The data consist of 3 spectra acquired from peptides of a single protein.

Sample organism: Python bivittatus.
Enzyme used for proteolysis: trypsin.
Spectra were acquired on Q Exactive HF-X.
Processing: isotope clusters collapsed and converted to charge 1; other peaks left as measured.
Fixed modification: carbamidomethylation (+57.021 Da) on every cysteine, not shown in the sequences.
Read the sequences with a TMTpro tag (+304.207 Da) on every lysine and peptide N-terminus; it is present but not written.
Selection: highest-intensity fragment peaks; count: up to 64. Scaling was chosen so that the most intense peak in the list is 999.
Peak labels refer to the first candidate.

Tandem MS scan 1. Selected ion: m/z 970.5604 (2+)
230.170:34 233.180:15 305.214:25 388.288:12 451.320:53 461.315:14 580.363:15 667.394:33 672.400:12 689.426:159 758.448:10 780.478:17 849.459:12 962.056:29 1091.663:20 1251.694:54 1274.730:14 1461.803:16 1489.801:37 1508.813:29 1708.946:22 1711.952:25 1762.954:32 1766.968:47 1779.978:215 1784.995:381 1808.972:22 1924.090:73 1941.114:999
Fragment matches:
* 305.214 = cleaved tag
* 451.320 = y1
* 461.315 = b1
* 580.363 = y2
* 667.394 = y3
* 672.400 = b3-NH3
* 689.426 = b3
* 780.478 = y4
* 849.459 = b4
* 1091.663 = y7
* 1251.694 = y8
* 1461.803 = y10-H2O
* 1489.801 = b10
Possible sequences:
1. RLDCPLTLSEK - confident

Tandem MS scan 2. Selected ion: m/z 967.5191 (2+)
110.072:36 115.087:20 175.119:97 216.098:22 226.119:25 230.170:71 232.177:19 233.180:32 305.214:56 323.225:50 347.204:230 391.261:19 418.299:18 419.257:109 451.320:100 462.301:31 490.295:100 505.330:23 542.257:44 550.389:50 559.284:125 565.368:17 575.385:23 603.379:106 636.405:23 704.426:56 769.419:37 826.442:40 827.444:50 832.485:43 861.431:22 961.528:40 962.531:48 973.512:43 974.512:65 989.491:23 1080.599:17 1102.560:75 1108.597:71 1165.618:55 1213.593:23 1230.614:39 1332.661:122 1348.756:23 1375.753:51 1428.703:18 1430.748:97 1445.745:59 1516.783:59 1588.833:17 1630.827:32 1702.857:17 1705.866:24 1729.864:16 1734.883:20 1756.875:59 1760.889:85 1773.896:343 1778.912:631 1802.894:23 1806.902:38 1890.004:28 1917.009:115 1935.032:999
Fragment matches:
* 175.119 = y1
* 305.214 = cleaved tag
* 347.204 = y3
* 391.261 = a1
* 419.257 = b1
* 462.301 = a2
* 490.295 = b2
* 542.257 = y5-NH3
* 559.284 = y5
* 575.385 = a3
* 603.379 = b3
* 704.426 = b4
* 769.419 = y7
* 826.442 = y8
* 832.485 = b5
* 961.528 = b6
* 962.531 = b6 13C
* 973.512 = y9
* 1080.599 = a7
* 1102.560 = y10
* 1108.597 = b7
* 1165.618 = b8
* 1213.593 = y11-NH3
* 1230.614 = y11
* 1375.753 = b10
Possible sequences:
1. NALTQEFGPIPDTAR - confident

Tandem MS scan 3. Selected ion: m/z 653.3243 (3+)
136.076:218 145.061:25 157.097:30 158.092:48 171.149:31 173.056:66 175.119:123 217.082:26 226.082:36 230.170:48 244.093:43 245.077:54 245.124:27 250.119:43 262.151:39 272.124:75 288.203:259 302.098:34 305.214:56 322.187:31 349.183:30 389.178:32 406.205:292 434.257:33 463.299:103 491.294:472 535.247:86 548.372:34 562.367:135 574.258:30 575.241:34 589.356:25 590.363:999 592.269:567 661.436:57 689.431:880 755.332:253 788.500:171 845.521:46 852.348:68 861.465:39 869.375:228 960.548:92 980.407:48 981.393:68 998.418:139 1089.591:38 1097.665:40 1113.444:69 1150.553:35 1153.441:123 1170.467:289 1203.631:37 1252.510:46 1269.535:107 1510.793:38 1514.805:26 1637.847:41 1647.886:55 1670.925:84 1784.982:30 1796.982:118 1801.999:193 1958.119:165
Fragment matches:
* 136.076 = imm Y
* 145.061 = int. GS
* 157.097 = int. VG
* 158.092 = y1-NH3
* 173.056 = int. GD
* 175.119 = y1
* 217.082 = int. DE-CO
* 226.082 = int. EN-H2O
* 244.093 = int. EN
* 245.077 = int. DE
* 245.124 = y2-NH3
* 262.151 = y2
* 272.124 = int. VGD
* 302.098 = int. GDE
* 305.214 = cleaved tag
* 349.183 = y3
* 389.178 = y4-NH3
* 406.205 = y4
* 463.299 = a1
* 491.294 = b1
* 535.247 = y5
* 562.367 = a2
* 574.258 = y6-H2O
* 575.241 = y6-NH3
* 590.363 = b2
* 592.269 = y6
* 661.436 = a3
* 689.431 = b3
* 755.332 = y7
* 788.500 = b4
* 845.521 = b5
* 852.348 = y8-NH3
* 869.375 = y8
* 960.548 = b6
* 980.407 = y9-H2O
* 981.393 = y9-NH3
* 998.418 = y9
* 1089.591 = b7
* 1113.444 = y10
* 1153.441 = y11-NH3
* 1170.467 = y11
* 1203.631 = b8
* 1252.510 = y12-NH3
* 1269.535 = y12
Possible sequences:
1. WVVVGDENYGEGSSR - confident

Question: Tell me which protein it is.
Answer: Aconitate hydratase, mitochondrial (ACO2, A0A9F2KV47).

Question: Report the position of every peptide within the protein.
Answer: RLDCPLTLSEK (60-70), NALTQEFGPIPDTAR (636-650), WVVVGDENYGEGSSR (659-673).

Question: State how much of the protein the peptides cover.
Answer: The coverage comes to 41 of 783 residues, or 5%.